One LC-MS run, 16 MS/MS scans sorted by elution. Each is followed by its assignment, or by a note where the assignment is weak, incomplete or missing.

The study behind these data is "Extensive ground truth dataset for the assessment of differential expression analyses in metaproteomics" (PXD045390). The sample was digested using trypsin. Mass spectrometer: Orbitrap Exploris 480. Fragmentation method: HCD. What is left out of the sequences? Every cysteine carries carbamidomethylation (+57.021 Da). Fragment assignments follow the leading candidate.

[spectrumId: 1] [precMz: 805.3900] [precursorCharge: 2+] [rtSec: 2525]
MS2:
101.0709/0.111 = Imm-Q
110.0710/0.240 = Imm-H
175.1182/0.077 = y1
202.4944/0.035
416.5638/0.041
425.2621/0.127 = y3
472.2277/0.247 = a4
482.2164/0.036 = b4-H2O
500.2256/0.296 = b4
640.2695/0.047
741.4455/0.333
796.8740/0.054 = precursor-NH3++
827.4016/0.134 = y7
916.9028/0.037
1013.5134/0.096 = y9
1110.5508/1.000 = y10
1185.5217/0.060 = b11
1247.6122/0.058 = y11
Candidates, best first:
  FSQHPSVTGEDHIR: high
Monoisotopic mass: 1608.7645 Da
Organism: Rhizobium johnstonii

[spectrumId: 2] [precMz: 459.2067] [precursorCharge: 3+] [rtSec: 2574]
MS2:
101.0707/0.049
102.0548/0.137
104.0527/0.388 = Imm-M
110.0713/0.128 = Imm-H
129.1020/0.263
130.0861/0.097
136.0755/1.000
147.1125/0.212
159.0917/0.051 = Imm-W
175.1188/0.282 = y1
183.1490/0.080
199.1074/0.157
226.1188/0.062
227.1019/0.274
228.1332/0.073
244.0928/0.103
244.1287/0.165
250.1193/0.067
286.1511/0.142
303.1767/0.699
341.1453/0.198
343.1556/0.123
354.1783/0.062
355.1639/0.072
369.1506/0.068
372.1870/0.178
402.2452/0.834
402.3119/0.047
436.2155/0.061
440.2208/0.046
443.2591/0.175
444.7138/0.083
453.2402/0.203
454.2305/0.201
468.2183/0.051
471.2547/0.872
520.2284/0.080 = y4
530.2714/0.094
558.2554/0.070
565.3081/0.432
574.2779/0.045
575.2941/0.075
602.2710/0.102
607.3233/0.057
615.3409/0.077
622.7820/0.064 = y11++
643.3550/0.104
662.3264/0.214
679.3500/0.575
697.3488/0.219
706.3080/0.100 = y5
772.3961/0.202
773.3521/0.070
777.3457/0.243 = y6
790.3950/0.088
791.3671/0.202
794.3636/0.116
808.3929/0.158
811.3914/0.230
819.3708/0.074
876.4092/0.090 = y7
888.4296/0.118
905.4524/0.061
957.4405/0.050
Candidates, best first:
  MGSSHVAWCANR: high
Monoisotopic mass: 1374.5921 Da
Apparently also in the isolation window: KDQVPENYVQR (3+), giving b2 (244.1287) | y2 (303.1767) | b3 (372.1870) | y3 (402.2452) | b4 (471.2547) | y4 (565.3081) | y5 (679.3500) | b6 (697.3488) | y6 (808.3929) | b7 (811.3914) | y7 (905.4524)

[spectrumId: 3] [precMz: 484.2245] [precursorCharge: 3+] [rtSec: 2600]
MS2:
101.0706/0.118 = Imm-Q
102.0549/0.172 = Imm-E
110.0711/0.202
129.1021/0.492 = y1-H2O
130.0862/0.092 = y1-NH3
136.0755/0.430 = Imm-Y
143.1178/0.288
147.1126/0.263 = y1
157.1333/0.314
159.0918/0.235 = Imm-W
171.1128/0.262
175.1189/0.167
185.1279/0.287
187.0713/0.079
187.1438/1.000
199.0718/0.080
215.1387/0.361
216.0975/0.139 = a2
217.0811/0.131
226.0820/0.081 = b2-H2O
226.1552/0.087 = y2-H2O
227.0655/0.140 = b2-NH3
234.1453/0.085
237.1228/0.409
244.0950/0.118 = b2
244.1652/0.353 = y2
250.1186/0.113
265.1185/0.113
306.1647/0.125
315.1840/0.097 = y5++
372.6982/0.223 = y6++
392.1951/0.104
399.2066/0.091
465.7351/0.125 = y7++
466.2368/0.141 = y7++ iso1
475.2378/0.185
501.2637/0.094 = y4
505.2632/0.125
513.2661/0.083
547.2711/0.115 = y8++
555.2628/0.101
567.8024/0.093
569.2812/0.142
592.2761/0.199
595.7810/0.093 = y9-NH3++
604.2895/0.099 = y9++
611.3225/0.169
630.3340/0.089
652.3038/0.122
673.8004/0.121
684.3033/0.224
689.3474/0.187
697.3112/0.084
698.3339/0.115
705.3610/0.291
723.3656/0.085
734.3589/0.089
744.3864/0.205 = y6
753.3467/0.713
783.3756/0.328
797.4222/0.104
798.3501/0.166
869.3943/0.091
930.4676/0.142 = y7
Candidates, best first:
  NENYWDKEQPK: very high
Monoisotopic mass: 1449.6525 Da

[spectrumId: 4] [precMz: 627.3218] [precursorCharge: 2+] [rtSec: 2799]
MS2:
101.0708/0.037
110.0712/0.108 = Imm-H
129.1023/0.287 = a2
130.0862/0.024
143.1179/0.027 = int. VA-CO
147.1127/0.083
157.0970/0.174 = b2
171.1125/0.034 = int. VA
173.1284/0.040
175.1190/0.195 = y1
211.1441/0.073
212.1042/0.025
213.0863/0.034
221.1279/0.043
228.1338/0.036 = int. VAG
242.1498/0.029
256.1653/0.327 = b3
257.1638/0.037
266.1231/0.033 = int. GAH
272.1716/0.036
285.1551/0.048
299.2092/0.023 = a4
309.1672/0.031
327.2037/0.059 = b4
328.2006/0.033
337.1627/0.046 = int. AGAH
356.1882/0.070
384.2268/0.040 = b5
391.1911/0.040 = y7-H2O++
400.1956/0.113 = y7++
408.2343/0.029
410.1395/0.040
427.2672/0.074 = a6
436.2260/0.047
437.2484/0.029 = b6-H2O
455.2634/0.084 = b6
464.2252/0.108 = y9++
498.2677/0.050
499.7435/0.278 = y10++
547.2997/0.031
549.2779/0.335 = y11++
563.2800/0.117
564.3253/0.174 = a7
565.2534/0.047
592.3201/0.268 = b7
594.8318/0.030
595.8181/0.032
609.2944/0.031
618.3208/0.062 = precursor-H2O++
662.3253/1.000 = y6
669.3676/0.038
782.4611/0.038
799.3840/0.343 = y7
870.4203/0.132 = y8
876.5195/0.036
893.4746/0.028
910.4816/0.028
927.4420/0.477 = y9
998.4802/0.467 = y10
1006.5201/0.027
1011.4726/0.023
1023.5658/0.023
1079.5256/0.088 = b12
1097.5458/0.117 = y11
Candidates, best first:
  GVVAGAHPGFADR: very high
Monoisotopic mass: 1252.6313 Da

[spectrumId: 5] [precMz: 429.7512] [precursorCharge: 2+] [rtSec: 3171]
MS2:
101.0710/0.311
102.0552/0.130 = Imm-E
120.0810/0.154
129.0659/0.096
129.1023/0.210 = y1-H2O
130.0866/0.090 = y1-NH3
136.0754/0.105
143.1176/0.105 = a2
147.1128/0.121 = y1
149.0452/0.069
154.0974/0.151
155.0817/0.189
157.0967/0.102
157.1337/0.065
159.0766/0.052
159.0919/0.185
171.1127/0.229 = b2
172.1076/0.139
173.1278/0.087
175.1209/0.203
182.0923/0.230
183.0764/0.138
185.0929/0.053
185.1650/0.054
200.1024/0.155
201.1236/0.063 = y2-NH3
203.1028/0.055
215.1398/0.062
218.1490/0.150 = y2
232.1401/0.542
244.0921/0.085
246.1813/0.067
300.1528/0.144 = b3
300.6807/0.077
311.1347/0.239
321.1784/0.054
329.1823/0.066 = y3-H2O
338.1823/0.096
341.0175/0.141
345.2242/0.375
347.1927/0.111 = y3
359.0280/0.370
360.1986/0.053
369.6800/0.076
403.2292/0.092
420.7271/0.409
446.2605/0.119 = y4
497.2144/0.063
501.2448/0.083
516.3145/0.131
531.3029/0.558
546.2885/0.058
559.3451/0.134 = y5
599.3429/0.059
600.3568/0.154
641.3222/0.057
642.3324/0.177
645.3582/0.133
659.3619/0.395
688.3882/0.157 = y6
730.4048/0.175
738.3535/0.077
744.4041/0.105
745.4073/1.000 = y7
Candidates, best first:
  IGELVEAK: very high
Monoisotopic mass: 857.4858 Da

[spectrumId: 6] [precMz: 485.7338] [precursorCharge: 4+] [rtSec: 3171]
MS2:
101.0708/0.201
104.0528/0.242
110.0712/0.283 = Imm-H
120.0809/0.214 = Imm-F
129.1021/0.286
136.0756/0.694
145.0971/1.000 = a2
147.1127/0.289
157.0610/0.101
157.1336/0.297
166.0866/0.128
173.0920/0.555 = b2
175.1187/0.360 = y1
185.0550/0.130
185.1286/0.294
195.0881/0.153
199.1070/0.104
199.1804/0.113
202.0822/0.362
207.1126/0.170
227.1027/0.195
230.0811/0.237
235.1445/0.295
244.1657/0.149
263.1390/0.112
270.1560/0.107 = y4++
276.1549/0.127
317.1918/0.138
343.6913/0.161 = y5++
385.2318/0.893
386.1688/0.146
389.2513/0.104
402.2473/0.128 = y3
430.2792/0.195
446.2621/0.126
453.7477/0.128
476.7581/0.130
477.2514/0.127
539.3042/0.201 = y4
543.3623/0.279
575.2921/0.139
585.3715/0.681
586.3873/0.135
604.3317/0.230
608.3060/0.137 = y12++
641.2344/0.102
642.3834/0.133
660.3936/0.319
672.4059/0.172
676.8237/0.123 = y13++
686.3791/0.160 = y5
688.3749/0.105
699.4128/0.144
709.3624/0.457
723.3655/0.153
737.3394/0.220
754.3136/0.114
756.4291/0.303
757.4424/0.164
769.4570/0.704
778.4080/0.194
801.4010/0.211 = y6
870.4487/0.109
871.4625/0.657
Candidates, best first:
  TALAACHGGASAADFHNLR: high
Monoisotopic mass: 1938.9119 Da
Organism: Rhizobium johnstonii

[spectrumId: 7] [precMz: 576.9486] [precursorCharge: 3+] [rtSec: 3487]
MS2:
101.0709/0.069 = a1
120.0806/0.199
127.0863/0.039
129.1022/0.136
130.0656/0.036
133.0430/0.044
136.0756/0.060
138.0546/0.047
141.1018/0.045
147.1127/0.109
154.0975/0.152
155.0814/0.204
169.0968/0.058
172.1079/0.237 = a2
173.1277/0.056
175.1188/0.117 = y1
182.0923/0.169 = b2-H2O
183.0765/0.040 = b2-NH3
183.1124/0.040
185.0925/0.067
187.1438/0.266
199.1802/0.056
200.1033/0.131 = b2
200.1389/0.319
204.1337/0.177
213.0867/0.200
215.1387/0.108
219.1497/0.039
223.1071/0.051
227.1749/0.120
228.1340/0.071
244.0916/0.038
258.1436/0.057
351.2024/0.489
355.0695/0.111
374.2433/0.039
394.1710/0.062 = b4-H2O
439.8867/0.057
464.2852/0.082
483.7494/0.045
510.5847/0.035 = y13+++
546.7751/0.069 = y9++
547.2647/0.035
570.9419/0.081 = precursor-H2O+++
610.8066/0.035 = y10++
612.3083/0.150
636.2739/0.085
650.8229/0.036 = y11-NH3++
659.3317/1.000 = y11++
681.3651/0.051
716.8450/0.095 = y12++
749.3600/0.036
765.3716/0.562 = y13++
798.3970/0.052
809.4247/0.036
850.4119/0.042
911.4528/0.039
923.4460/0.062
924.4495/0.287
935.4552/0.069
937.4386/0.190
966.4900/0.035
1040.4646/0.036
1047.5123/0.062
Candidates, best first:
  QAPDPQSAREELMTR: high
Monoisotopic mass: 1727.8261 Da

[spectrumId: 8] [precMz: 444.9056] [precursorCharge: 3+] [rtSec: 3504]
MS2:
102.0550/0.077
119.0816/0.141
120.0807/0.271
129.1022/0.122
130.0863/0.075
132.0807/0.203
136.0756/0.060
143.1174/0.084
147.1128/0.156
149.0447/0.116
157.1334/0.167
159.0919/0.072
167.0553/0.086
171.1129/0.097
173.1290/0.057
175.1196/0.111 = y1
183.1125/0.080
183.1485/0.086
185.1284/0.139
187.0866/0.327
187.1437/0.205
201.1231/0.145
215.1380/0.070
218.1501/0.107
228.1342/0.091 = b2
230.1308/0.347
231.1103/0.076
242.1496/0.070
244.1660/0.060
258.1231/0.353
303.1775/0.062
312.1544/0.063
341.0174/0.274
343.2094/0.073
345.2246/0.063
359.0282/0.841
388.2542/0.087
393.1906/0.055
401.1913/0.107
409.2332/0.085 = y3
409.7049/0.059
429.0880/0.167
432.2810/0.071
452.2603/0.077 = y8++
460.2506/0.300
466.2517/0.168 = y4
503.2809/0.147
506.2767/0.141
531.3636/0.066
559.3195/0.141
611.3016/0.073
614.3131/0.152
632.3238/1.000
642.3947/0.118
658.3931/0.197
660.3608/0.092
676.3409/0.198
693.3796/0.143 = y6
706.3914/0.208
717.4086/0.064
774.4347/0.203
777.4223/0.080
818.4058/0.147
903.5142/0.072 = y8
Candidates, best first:
  LNDSPINLGPHR: high
Monoisotopic mass: 1331.6946 Da
Organism: Rhizobium johnstonii
Apparently also in the isolation window: AWEDGLAK (2+), giving y1 (147.1128) | y2 (218.1501) | b2 (258.1231) | y4 (388.2542) | y5 (503.2809) | y6 (632.3238) | y7 (818.4058)

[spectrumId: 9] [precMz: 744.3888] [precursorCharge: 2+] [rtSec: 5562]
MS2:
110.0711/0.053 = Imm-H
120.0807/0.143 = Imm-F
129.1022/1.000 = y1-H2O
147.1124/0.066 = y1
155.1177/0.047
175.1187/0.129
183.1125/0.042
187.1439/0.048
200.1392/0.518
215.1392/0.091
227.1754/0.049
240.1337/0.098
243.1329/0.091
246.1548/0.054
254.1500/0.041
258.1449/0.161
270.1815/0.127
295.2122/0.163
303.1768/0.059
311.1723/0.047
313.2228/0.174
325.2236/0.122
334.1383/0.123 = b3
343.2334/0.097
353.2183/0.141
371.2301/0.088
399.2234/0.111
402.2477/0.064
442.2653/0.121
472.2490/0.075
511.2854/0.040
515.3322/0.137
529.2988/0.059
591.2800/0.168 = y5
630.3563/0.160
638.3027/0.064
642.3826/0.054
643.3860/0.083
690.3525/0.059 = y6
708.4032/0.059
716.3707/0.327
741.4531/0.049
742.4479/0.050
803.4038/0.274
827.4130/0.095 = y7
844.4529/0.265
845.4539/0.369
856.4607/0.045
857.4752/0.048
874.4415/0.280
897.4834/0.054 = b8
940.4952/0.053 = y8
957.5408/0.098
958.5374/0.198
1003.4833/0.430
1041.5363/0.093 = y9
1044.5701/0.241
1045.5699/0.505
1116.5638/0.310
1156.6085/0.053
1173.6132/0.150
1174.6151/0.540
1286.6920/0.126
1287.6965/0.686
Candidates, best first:
  ADFITLHVPMTDK: high
Monoisotopic mass: 1486.7490 Da
Apparently also in the isolation window: AKLESLVDDLVQR (2+), giving y1 (175.1187) | b2 (200.1392) | y2 (303.1768) | b3 (313.2228) | y3 (402.2477) | b4 (442.2653) | y4 (515.3322) | b5 (529.2988) | y5 (630.3563) | b6 (642.3826) | b7 (741.4531) | y7 (844.4529) | y8 (957.5408) | y9 (1044.5701) | y10 (1173.6132) | y11 (1286.6920)

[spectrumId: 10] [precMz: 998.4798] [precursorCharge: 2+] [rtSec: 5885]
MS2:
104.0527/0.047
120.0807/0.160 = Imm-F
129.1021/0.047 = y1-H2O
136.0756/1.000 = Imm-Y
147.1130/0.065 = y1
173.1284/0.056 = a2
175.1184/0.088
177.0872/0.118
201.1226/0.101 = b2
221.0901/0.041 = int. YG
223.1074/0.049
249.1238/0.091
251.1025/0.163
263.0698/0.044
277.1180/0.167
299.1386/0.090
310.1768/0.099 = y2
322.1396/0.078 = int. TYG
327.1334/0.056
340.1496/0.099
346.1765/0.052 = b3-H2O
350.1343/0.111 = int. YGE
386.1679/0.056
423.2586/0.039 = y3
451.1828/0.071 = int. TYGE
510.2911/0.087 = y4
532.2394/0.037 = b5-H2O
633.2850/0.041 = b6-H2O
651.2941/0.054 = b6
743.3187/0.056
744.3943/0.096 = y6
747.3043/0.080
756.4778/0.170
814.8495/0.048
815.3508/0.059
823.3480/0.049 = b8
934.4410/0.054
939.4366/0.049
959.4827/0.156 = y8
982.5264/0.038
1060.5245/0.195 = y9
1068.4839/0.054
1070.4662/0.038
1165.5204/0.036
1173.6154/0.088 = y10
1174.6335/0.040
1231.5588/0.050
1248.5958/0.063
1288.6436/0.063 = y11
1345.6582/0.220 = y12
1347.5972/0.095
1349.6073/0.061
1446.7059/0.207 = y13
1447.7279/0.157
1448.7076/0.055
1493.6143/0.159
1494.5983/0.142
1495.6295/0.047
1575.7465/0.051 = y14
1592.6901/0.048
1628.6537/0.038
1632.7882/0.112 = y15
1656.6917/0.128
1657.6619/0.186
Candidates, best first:
  VTYGETGDLTSQSFSLYK: very high
Monoisotopic mass: 1994.9473 Da
Apparently also in the isolation window: FEMTPHPVEYDM[+15.9949]YYSA (2+), giving y2 (177.0872) | b2 (277.1180) | y3 (340.1496) | b6 (743.3187) | b8 (939.4366) | b9 (1068.4839) | b12 (1493.6143)

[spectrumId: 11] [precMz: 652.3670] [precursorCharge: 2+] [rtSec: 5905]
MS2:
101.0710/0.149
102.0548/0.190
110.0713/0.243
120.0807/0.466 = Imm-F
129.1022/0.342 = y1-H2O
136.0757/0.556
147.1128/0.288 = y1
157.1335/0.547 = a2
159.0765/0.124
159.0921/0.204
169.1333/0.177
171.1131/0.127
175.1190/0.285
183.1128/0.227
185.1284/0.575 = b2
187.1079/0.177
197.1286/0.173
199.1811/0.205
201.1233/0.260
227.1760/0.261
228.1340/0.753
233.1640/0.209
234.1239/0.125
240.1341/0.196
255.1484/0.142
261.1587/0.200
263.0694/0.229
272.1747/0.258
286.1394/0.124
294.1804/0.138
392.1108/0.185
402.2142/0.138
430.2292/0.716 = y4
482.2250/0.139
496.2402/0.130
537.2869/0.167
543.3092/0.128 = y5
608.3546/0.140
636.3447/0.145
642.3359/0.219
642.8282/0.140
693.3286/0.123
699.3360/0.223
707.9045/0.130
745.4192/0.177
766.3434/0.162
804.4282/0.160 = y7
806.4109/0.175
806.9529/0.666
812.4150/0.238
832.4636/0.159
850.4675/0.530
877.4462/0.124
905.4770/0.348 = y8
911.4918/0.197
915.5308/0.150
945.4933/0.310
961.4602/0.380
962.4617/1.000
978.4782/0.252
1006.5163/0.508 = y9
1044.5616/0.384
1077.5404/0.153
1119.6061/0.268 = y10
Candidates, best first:
  ALLTTNFLPADK: very high
Monoisotopic mass: 1302.7184 Da

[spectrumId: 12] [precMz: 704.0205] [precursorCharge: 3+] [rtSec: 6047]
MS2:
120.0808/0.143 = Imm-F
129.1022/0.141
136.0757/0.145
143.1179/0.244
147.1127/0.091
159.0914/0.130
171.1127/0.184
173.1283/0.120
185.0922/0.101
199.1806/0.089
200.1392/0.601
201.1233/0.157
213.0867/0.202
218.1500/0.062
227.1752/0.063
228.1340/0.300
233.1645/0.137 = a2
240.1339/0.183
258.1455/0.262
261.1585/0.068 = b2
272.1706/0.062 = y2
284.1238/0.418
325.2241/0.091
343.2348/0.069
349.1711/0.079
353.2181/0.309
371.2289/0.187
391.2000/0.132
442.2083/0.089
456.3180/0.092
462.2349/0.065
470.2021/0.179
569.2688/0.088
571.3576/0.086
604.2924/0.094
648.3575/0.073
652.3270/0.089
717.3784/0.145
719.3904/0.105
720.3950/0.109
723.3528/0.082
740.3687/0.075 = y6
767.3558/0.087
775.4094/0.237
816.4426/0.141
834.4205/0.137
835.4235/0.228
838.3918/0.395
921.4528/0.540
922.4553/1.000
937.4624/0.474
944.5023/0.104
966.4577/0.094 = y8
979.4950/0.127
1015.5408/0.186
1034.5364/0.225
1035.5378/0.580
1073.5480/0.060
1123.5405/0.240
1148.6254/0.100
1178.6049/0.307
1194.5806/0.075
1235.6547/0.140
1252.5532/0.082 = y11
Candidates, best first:
  LFEELLIGDNPETTEHPR: high
Monoisotopic mass: 2109.0378 Da
Apparently also in the isolation window: DPAWVADGFVSDK (2+), giving y1 (147.1127) | b2 (213.0867) | b3 (284.1238) | y3 (349.1711) | b4 (470.2021) | b5 (569.2688) | y6 (652.3270) | y7 (767.3558) | y8 (838.3918) | y9 (937.4624) | y10 (1123.5405) | y11 (1194.5806)

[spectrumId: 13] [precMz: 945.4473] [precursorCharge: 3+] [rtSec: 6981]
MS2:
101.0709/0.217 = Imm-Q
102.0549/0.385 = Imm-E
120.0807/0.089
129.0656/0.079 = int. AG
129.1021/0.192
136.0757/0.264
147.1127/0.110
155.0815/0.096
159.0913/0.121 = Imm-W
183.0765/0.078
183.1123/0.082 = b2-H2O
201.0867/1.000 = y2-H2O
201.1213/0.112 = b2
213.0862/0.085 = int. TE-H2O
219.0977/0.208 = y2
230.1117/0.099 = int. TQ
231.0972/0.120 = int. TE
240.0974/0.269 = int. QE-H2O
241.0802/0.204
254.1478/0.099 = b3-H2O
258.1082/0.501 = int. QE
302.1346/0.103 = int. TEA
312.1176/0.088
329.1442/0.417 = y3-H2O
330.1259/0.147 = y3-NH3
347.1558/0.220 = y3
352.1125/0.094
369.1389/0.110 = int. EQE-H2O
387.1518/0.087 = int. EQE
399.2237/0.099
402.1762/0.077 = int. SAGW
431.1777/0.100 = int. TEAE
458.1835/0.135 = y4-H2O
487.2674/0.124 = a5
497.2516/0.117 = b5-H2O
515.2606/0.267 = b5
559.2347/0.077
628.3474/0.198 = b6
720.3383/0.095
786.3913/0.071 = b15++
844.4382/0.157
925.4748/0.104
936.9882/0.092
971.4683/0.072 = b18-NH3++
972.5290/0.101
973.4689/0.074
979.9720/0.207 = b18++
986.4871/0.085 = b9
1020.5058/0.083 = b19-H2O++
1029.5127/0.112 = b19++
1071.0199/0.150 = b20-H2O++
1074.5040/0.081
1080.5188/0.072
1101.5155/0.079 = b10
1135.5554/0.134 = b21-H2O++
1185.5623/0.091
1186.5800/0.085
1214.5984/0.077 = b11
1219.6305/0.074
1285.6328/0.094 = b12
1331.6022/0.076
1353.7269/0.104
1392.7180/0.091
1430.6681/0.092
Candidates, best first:
  LSAGWITQEDLAKGTEEEVTEAEQEA: high
Monoisotopic mass: 2833.3141 Da

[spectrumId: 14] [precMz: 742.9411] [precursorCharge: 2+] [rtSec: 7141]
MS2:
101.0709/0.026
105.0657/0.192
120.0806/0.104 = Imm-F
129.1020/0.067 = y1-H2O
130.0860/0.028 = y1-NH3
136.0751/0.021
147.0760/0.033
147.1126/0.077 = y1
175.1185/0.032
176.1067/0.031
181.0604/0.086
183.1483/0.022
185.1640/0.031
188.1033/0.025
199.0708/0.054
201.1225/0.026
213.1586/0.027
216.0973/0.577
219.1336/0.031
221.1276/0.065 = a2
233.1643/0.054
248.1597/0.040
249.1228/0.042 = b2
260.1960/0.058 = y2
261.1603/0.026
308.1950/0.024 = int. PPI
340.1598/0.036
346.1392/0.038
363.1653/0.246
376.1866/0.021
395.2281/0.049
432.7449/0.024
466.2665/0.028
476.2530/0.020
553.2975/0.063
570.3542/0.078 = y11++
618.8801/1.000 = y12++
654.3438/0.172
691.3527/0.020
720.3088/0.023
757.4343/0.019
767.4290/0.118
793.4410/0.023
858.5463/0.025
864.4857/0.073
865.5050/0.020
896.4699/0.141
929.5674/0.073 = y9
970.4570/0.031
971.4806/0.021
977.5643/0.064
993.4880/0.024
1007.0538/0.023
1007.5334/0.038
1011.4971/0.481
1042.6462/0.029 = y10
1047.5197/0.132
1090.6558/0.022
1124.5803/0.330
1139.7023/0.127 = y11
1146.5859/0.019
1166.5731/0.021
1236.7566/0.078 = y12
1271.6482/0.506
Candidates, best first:
  FTPPIAEATIAILK: moderate
  FTPPLAEATIAILK: very low
Mass alone cannot separate the I and L versions.
Apparently also in the isolation window: SQFLDEITSAFTK (2+), giving b2 (216.0973) | y2 (248.1597) | b3 (363.1653) | y3 (395.2281) | y4 (466.2665) | b4 (476.2530) | y5 (553.2975) | y6 (654.3438) | y7 (767.4290) | y8 (896.4699) | y9 (1011.4971) | y10 (1124.5803) | y11 (1271.6482)

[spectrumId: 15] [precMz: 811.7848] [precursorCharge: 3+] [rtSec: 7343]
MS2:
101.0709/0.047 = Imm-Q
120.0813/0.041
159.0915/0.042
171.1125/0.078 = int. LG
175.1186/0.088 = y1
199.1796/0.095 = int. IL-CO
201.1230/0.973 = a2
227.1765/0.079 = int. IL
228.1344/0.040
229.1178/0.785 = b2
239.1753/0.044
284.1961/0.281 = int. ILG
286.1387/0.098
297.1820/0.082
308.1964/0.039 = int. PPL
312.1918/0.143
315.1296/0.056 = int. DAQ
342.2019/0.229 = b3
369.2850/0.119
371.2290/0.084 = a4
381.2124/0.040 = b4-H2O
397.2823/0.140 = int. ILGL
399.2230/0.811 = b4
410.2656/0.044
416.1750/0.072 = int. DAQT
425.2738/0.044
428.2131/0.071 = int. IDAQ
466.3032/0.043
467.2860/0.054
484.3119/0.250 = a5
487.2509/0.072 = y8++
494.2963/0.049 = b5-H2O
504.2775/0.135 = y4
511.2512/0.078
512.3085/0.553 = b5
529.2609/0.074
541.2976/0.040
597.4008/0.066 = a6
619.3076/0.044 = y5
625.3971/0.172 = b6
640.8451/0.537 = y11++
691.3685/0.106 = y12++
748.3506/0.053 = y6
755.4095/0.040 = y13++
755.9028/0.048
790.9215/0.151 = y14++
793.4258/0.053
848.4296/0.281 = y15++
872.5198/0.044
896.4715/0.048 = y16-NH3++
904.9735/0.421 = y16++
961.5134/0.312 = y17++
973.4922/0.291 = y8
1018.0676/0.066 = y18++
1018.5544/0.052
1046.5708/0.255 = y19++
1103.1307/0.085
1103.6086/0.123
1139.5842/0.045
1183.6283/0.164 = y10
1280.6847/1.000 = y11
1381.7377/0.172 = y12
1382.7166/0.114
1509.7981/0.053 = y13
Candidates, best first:
  DILGLIIDAQTPPLPKEDESIR: high
Monoisotopic mass: 2432.3163 Da
Organism: Rhizobium johnstonii

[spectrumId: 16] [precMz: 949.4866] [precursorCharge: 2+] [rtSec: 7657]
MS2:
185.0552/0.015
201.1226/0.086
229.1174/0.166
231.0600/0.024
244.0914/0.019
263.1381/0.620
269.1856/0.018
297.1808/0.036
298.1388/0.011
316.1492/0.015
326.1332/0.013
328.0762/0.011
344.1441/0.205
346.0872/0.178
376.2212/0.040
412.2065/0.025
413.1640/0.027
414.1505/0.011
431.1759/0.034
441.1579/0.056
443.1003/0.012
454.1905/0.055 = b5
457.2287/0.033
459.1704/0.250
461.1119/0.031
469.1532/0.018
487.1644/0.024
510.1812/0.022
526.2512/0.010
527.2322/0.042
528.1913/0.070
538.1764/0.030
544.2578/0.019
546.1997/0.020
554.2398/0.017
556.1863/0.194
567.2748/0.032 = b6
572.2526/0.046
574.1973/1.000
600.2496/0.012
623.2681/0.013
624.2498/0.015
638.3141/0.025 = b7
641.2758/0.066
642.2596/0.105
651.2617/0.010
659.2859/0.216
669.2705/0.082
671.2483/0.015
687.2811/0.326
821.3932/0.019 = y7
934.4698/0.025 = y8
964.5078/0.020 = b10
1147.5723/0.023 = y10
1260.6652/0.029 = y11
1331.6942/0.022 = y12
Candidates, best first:
  [-17.0265]-QVGADLALNVLSEDTIEK: high
Monoisotopic mass: 1896.9680 Da
Organism: Rhizobium johnstonii